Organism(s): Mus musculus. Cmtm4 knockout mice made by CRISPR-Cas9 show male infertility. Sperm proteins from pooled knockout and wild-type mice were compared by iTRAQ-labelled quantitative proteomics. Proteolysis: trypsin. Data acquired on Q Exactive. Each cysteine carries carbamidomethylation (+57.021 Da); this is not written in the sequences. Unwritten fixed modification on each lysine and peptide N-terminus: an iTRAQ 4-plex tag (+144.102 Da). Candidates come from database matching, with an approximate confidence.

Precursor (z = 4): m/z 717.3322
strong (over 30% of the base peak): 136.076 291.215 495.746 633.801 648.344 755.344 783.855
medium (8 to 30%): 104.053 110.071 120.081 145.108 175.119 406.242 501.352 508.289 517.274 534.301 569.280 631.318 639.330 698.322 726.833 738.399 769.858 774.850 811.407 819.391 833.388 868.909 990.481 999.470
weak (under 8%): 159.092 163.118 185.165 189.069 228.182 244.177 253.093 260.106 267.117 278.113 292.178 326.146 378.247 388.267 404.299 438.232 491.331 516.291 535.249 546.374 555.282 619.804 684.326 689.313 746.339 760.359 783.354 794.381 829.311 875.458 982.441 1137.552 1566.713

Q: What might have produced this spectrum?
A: {"VTYMVHDFEEGGGVAMGMYNQDK": "99%"}

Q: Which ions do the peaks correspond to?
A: {"y1": 291.215, "y2": 406.242, "y3": 534.301, "y4": 648.344, "y5": 811.407, "y7": 999.470, "b1": 244.177, "b3": 508.289, "b4": 639.330, "b5": 738.399, "b6": 875.458, "b6^2": 438.232, "b7": 990.481, "b7^2": 495.746, "b8": 1137.552, "b8^2": 569.280, "b9^2": 633.801, "b10^2": 698.322, "b11^2": 726.833, "b12^2": 755.344, "b13": 1566.713, "b13^2": 783.855, "b14^2": 833.388, "b15^2": 868.909, "y3-18": 516.291, "y3-17": 517.274, "y4-17": 631.318, "y5-17": 794.381, "y7-17": 982.441, "b10-18^2": 689.313, "b12-18^2": 746.339, "b13-18^2": 774.850, "int. MG": 189.069, "int. HD": 253.093, "int. AMG": 260.106, "int. YN": 278.113, "imm. M": 104.053, "imm. H": 110.071, "imm. F": 120.081, "imm. Y": 136.076, "cleaved tag": 145.108}

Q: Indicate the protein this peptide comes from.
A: Isocitrate dehydrogenase [NADP] cytoplasmic (Idh1, O88844), residues 165 to 187.